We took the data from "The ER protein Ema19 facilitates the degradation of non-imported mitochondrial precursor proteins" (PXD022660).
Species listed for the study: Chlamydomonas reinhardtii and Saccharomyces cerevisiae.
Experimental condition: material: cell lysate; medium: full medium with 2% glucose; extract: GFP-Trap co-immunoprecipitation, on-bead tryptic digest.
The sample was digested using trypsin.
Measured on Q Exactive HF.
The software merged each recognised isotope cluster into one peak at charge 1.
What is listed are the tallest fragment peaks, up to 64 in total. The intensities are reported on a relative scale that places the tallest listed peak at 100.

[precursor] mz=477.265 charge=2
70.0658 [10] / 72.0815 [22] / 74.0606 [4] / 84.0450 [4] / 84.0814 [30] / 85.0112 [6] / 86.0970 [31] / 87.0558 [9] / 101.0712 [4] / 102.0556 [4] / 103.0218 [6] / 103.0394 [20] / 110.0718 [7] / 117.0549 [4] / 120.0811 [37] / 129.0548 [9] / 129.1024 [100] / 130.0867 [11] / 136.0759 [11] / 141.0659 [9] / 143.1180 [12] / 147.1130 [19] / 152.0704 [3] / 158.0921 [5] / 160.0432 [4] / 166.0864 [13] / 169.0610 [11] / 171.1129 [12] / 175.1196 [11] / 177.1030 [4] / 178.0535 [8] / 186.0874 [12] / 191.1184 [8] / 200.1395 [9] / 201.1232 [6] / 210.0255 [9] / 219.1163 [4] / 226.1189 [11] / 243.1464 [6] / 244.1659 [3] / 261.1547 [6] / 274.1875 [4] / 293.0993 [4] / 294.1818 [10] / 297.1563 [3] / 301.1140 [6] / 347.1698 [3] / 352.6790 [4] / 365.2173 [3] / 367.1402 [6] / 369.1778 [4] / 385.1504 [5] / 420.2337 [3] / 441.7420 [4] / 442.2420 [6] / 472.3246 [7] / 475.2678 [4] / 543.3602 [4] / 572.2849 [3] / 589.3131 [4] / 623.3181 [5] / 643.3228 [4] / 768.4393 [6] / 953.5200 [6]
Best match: ANKQFAKF - confident
Modified residues: none; Formula: C45H68N12O11; Monoisotopic mass: 952.5131 Da; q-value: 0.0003; Protein: Small ribosomal subunit protein uS17A (RPS11A, P0CX47); Order not fixed by the main ion series: K3-Q4
Fragment annotation:
70.0658 [10] (?) / 72.0815 [22] (?) / 74.0606 [4] (?) / 84.0450 [4] (immonium Q-NH3) / 84.0814 [30] (immonium K-NH3) / 85.0112 [6] (?) / 86.0970 [31] (?) / 87.0558 [9] (immonium N) / 101.0712 [4] (immonium Q) / 102.0556 [4] (?) / 103.0218 [6] (?) / 103.0394 [20] (?) / 110.0718 [7] (?) / 117.0549 [4] (?) / 120.0811 [37] (immonium F) / 129.0548 [9] (?) / 129.1024 [100] (?) / 130.0867 [11] (?) / 136.0759 [11] (?) / 141.0659 [9] (?) / 143.1180 [12] (?) / 147.1130 [19] (?) / 152.0704 [3] (?) / 158.0921 [5] (a2) / 160.0432 [4] (?) / 166.0864 [13] (y1) / 169.0610 [11] (b2-NH3) / 171.1129 [12] (?) / 175.1196 [11] (?) / 177.1030 [4] (?) / 178.0535 [8] (?) / 186.0874 [12] (b2) / 191.1184 [8] (?) / 200.1395 [9] (?) / 201.1232 [6] (?) / 210.0255 [9] (?) / 219.1163 [4] (?) / 226.1189 [11] (?) / 243.1464 [6] (?) / 244.1659 [3] (?) / 261.1547 [6] (?) / 274.1875 [4] (?) / 293.0993 [4] (?) / 294.1818 [10] (y2) / 297.1563 [3] (b3-NH3) / 301.1140 [6] (?) / 347.1698 [3] (int QFA) / 352.6790 [4] (?) / 365.2173 [3] (y3) / 367.1402 [6] (?) / 369.1778 [4] (?) / 385.1504 [5] (?) / 420.2337 [3] (?) / 441.7420 [4] (y7^2+) / 442.2420 [6] (b4) / 472.3246 [7] (?) / 475.2678 [4] (int KQFA) / 543.3602 [4] (?) / 572.2849 [3] (b5-NH3) / 589.3131 [4] (b5) / 623.3181 [5] (y5-NH3) / 643.3228 [4] (b6-NH3) / 768.4393 [6] (y6) / 953.5200 [6] (precursor)